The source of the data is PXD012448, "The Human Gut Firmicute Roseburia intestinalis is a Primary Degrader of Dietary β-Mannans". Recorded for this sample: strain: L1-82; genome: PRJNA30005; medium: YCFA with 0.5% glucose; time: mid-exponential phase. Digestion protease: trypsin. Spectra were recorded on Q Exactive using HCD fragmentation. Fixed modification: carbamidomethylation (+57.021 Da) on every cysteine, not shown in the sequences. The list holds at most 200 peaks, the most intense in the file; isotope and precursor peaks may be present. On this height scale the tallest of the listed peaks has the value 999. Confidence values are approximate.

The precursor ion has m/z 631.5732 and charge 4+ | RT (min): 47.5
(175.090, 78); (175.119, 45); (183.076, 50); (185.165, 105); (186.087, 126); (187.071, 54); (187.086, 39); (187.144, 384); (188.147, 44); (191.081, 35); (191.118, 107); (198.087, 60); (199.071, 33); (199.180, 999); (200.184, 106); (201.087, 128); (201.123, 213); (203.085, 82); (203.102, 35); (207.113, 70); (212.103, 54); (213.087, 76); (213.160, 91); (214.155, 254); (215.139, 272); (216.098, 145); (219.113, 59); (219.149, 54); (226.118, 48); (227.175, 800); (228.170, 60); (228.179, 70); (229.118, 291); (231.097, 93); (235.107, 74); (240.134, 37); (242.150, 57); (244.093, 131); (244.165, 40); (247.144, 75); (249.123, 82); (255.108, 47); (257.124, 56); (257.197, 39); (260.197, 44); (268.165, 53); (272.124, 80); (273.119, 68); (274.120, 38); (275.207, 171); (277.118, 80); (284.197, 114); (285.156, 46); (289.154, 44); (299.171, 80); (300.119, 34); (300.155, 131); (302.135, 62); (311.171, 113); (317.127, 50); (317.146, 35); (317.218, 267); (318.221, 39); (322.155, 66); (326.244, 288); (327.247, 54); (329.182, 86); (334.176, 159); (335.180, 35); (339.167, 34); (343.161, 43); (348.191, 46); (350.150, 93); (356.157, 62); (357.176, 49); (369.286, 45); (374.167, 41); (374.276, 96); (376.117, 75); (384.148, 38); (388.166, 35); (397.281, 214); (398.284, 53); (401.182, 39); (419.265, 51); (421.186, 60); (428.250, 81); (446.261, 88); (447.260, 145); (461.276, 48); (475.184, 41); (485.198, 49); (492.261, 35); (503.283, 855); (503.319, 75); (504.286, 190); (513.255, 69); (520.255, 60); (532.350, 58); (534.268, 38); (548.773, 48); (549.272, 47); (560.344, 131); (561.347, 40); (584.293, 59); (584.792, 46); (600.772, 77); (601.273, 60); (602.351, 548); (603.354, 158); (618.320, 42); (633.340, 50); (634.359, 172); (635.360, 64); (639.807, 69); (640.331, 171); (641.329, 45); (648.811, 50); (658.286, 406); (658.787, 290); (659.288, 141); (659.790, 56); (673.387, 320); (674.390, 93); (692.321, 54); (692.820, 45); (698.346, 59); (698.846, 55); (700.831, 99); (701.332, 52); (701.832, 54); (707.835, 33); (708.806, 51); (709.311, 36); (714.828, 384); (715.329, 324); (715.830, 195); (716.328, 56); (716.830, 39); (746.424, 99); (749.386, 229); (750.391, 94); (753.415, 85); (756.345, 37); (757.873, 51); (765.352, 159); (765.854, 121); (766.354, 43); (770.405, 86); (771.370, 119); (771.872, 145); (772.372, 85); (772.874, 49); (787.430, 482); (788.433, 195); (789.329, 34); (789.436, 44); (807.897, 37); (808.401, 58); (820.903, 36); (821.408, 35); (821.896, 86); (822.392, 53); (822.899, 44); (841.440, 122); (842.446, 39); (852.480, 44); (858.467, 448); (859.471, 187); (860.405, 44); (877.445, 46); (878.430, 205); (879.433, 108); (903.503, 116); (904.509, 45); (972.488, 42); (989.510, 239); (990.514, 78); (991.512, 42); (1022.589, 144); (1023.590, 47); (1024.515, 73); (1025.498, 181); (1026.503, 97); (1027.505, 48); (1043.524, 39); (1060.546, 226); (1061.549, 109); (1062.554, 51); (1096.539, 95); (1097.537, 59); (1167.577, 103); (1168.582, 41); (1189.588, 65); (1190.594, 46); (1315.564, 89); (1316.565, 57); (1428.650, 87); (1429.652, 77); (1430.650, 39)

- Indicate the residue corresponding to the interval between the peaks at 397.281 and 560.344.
  Subtraction gives 163.063, which matches the residue mass of tyrosine (Y) (163.063).

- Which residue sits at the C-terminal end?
  The residue is lysine (K).

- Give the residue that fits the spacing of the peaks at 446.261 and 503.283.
  Between the peaks lies a gap of 57.022, matching glycine (G), for which the residue mass is 57.021.

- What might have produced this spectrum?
  IIVAYWSQTGNTEAMANAVGEGIK
Est. probability: 0.99

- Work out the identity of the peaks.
  260.197 is y2; 317.218 is y3; 446.261 is y4; 503.283 is y5; 602.351 is y6; 673.387 is y7; 787.430 is y8; 858.467 is y9; 989.510 is y10; 1060.546 is y11; 1189.588 is y12; 227.175 is b2; 326.244 is b3; 397.281 is b4; 560.344 is b5; 746.424 is b6; 428.250 is y4-H2O; 770.405 is y8-NH3; 841.440 is y9-NH3; 972.488 is y10-NH3; 1043.524 is y11-NH3; 199.180 is a2; 369.286 is a4; 532.350 is a5; 175.090 is int AM-CO; 183.076 is int EA-H2O; 185.165 is int IV-CO; 186.087 is int AN; 187.071 is int GE; 198.087 is int SQ-H2O; 201.087 is int EA; 203.085 is int AM; 203.102 is int TE-CO; 207.113 is int AY-CO; 213.087 is int TE-H2O; 213.160 is int IV; 216.098 is int SQ; 231.097 is int TE; 235.107 is int AY; 244.093 is int GEG; 255.108 is int TGN-H2O; 257.124 is int ANA; 273.119 is int TGN; 274.120 is int WS; 284.197 is int IVA; 285.156 is int NAV; 300.155 is int EGI; 302.135 is int TEA; 317.127 is int MAN; 317.146 is int SQT; 322.155 is int YW-CO; 334.176 is int VAY; 343.161 is int VGEG; 350.150 is int YW; 357.176 is int AVGE; 374.167 is int SQTG; 388.166 is int AMAN; 421.186 is int AYW; 447.260 is int IVAY; 520.255 is int VAYW; 200.184 is a2 isotope; 228.179 is b2 isotope; 318.221 is y3 isotope; 327.247 is b3 isotope; 335.180 is int VAY isotope; 398.284 is b4 isotope; 504.286 is y5 isotope; 561.347 is b5 isotope; 603.354 is y6 isotope; 674.390 is y7 isotope; 788.433 is y8 isotope; 789.436 is y8 2nd isotope; 842.446 is y9-NH3 isotope; 859.471 is y9 isotope; 990.514 is y10 isotope; 991.512 is y10 2nd isotope; 1061.549 is y11 isotope; 1062.554 is y11 2nd isotope; 1190.594 is y12 isotope